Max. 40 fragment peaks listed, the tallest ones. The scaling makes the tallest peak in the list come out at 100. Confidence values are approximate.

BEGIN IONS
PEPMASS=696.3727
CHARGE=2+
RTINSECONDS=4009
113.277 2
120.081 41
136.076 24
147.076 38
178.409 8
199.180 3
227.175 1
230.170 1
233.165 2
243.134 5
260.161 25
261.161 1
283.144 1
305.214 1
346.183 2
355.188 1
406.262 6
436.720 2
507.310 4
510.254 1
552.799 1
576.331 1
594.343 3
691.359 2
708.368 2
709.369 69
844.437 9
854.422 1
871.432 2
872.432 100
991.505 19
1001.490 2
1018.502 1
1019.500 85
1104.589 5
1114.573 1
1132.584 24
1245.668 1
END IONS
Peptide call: [+304.2071]-TTSDYFLLQ (confident, 99%)
Modified residues: a TMTpro tag on the N-terminus; Calculated mass: 1390.7305 Da; Backbone bonds with an ion: 8 of 8; From protein: SUMO-activating enzyme subunit 1 (SAE1, Q9UBE0); Protein positions: 236-244; Termini: one end was not made by the enzyme
Fragment assignments: 120.081 imm. F, 136.076 imm. Y, 147.076 y1, 199.180 int. LL-28, 227.175 int. LL, 233.165 int. FL-28, 243.134 y2-17, 260.161 y2, 261.161 int. FL, 305.214 intact tag, 406.262 b1, 507.310 b2, 576.331 b3-18, 594.343 b3, 691.359 b4-18, 709.369 b4, 844.437 a5, 854.422 b5-18, 872.432 b5, 991.505 a6, 1001.490 b6-18, 1019.500 b6, 1104.589 a7, 1114.573 b7-18, 1132.584 b7, 1245.668 b8

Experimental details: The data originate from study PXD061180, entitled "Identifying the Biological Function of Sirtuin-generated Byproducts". The sample under study is from Homo sapiens. Enzyme: trypsin. The measurements used Orbitrap Fusion Lumos as the mass spectrometer and HCD for fragmentation.